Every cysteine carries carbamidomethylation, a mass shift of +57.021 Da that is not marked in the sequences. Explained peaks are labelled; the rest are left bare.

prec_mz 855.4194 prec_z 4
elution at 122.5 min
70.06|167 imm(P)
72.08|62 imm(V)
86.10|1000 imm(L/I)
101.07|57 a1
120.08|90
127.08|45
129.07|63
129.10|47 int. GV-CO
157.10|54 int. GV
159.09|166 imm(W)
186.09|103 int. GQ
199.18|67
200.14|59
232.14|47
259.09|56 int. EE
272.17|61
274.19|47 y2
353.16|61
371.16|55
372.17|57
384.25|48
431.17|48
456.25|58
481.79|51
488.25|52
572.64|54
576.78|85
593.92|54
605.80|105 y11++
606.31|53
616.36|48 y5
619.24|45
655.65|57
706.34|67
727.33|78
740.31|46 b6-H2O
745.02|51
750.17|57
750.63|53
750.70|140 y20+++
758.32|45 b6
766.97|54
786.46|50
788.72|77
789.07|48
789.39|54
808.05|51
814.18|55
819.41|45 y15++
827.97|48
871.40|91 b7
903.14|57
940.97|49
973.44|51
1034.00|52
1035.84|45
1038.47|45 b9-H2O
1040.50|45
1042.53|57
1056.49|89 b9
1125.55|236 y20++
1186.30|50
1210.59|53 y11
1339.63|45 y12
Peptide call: QEIEEELGQIPSWIENLAEPASDHSWGVVR
Certainty: 0.90
Precursor mass error: +0.2 ppm
Bonds covered: 9 of 29
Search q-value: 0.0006
Residues whose order the peaks leave open: Q1-E6, G8-Q9, P11-E15, N16-A18, P20-S25, W26-V28, V29-R30

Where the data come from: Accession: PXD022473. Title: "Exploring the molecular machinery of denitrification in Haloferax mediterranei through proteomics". Derived from Haloferax mediterranei ATCC 33500. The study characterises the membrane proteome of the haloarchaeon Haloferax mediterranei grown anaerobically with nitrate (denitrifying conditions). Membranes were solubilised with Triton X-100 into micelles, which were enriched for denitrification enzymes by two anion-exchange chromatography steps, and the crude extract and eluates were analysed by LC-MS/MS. Conditions of this sample: strain: R-4 (ATCC 33500); material: membrane fraction (detergent micelles); genotype: wild type; treatment: anaerobic with 50 mM nitrate (denitrifying); time: 6 days anaerobic incubation; medium: 20% salt water with 0.5% yeast extract; extract: Triton X-100 solubilised membrane proteins; method: reversed-phase peptide LC, positive ESI QTOF, Auto MS/MS. The protease used was trypsin. Fragmented using CID.